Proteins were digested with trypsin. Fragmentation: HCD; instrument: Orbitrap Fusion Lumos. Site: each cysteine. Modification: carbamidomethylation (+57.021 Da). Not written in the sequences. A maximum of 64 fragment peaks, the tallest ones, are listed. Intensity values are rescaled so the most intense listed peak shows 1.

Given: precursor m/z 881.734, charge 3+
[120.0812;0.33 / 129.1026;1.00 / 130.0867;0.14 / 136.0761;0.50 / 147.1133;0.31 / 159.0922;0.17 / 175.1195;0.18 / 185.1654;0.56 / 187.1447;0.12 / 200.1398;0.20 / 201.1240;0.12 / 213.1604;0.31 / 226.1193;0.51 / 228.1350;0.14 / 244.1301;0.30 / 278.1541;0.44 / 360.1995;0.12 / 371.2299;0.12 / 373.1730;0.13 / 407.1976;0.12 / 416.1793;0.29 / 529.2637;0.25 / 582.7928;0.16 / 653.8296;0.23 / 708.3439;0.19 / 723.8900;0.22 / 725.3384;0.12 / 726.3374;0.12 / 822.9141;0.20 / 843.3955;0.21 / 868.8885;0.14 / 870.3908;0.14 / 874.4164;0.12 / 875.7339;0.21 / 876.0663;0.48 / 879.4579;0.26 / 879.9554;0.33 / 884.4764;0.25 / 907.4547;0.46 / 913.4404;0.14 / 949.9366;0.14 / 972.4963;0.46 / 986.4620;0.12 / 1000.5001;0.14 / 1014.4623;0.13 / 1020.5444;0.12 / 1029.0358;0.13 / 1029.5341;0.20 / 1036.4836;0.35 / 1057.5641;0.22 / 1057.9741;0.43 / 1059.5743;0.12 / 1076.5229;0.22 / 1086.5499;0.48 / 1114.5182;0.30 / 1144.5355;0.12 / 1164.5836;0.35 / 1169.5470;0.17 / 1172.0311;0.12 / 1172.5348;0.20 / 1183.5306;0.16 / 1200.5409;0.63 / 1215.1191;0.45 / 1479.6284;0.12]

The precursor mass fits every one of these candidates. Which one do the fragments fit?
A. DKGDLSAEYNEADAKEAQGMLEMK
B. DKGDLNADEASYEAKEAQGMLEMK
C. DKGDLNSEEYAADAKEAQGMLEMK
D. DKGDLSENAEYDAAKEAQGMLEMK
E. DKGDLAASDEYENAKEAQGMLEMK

The peptide is DKGDLSENAEYDAAKEAQGMLEMK (D). How many b and y ions does each candidate match? 19 for A, 19 for B, 18 for C, 21 for D and 18 for E.

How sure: 0.99
Annotated peaks: 129.1026: y1-H2O, 130.0867: y1-NH3, 136.0761: immonium Y, 147.1133: y1, 200.1398: internal AK, 201.1240: internal LS, 226.1193: b2-H2O, 244.1301: b2, 278.1541: y2, 373.1730: b7++, 407.1976: y3, 416.1793: b4, 529.2637: b5, 582.7928: y10++, 653.8296: y12++, 708.3439: y6, 843.3955: y23+++, 868.8885: b16++, 875.7339: precursor-H2O+++, 876.0663: precursor-NH3+++, 949.9366: y17++, 1014.4623: y18++, 1036.4836: y9, 1057.9741: y19++, 1114.5182: y20++, 1164.5836: y10, 1172.0311: y21++, 1172.5348: y21++ M+1, 1183.5306: b22++, 1200.5409: y22++, 1479.6284: b14